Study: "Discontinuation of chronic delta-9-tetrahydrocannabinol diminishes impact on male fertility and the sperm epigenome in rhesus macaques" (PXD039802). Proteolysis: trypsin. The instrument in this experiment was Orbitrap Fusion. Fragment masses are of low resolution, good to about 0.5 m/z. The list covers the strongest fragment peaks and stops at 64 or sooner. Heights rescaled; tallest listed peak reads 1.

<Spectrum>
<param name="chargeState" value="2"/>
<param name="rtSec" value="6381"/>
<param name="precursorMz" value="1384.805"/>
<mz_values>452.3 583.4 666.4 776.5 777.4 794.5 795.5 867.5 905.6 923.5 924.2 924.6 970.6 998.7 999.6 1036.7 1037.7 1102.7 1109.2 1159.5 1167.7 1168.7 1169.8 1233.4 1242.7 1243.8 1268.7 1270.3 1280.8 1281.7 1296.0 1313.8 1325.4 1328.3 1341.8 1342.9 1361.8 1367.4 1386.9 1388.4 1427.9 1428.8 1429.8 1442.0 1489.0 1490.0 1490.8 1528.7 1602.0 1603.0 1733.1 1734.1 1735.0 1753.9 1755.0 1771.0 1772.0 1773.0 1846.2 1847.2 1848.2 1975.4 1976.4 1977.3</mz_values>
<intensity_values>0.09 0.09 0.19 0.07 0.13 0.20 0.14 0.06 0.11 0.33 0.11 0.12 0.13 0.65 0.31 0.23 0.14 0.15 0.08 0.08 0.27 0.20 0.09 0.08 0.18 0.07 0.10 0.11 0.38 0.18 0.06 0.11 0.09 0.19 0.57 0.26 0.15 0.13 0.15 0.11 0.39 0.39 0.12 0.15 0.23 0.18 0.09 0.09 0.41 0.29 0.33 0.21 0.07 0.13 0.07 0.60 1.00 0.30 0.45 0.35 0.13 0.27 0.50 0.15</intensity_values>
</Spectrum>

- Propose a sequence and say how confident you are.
  [+304.2071]-FNK[+304.2071]PFVFLMIEQNTK[+304.2071] (99%)

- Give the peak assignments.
  452.3 (b1), 666.4 (y3), 776.5 (y4-H2O), 794.5 (y4), 905.6 (y5-H2O), 923.5 (y5), 970.6 (a3), 998.7 (b3), 999.6 (b3 isotope), 1036.7 (y6), 1037.7 (y6 isotope), 1109.2 (b13^2), 1159.5 (y14^2), 1167.7 (y7), 1168.7 (y7 isotope), 1242.7 (b5), 1243.8 (b5 isotope), 1280.8 (y8), 1281.7 (y8 isotope), 1313.8 (a6), 1341.8 (b6), 1342.9 (b6 isotope), 1427.9 (y9), 1428.8 (y9 isotope), 1489.0 (b7), 1490.0 (b7 isotope), 1602.0 (b8), 1603.0 (b8 isotope), 1733.1 (b9), 1734.1 (b9 isotope), 1753.9 (y12-NH3), 1755.0 (y12-NH3 isotope), 1771.0 (y12), 1846.2 (b10), 1847.2 (b10 isotope)

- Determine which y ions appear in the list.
  y3, y4, y5, y6, y7, y8, y9, y12 and y14.